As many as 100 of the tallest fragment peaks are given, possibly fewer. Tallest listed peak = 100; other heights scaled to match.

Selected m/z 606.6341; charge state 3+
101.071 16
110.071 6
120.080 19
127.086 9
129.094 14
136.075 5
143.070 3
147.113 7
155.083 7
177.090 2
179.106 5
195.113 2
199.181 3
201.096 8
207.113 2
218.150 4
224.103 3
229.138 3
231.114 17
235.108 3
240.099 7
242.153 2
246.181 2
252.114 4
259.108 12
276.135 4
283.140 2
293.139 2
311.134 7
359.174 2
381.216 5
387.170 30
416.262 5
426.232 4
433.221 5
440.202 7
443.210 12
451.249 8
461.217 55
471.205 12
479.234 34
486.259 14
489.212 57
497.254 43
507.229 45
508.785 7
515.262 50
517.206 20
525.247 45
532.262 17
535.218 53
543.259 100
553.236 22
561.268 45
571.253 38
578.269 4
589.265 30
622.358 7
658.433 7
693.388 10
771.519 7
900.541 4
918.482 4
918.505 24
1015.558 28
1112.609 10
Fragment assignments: 147.113 -> y1 +K, 218.150 -> y2 +A, 381.216 -> y3 +Y, 622.358 -> y6 +GAI, 693.388 -> y7 +A, 918.505 -> y9 +PQ, 1015.558 -> y10 +P, 1112.609 -> y11 +P, 259.108 -> b2 +[Gln->pyro-Glu]-QF, 387.170 -> b3 +Q, 451.249 -> y9-NH3++, 517.206 -> b4-NH3, 231.114 -> a2, 359.174 -> a3, 101.071 -> Imm-Q, 120.080 -> Imm-F, 136.075 -> Imm-Y
Leading candidate: [Gln->pyro-Glu]-QFQFDGPPPQAGAIYAK
Confidence in the match: 99%
Modified residues: cyclisation to pyroglutamate on the N-terminus | Molecular formula: C86H120N20O24 | Calculated monoisotopic mass: 1816.8784 Da | Precursor mass error: +1.1 ppm | Matched intensity: 21% | Backbone bonds with an ion: 10 of 16

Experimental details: The protease used was trypsin.